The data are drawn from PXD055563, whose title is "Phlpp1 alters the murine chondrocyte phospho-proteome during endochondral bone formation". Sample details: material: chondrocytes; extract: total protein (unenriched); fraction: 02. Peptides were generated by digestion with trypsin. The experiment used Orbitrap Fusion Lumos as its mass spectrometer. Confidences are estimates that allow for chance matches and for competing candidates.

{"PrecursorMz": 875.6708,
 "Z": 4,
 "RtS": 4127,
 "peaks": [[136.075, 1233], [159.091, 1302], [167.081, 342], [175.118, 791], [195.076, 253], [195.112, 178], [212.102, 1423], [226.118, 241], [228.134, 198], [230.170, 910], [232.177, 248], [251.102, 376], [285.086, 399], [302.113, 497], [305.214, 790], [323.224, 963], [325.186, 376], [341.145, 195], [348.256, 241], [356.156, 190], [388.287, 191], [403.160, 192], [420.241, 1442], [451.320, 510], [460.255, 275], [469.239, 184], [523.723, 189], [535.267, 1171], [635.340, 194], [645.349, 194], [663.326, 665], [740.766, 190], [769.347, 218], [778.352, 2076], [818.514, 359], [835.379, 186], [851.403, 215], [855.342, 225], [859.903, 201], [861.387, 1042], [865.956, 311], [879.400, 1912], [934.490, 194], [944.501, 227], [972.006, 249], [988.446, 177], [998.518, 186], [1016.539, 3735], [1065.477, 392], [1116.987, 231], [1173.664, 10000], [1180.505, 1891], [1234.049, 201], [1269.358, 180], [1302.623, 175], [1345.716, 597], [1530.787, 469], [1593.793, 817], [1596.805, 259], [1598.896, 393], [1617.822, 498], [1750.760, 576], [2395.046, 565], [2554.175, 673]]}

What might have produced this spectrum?
(tmtpro)-N(deam)DQDTWDYTNPNLSGQGDPGSNPNK(tmtpro)R 99%

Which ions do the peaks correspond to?
y1 +R 175.118, y4 +PNK(tmtpro) 818.514, y8 1173.664, y10 +GD 1345.716, y12 +GQ 1530.787, y13 +S 1617.822, y14^2 +L 865.956, b1 +(tmtpro)-N(deam) 420.241, b2 +D 535.267, b3 +Q 663.326, b4 +D 778.352, b5 +T 879.400, b6 +W 1065.477, b7 +D 1180.505, y21-NH3^2 1302.623, b5-H2O 861.387, a5 851.403, internal-NP 212.102, internal-NL 228.134, internal-WD 302.113, internal-PNL 325.186, internal-PGSN 356.156, internal-DTW 403.160, internal-PNLSG 469.239, Imm-Y 136.075, Imm-W 159.091, intact tag 305.214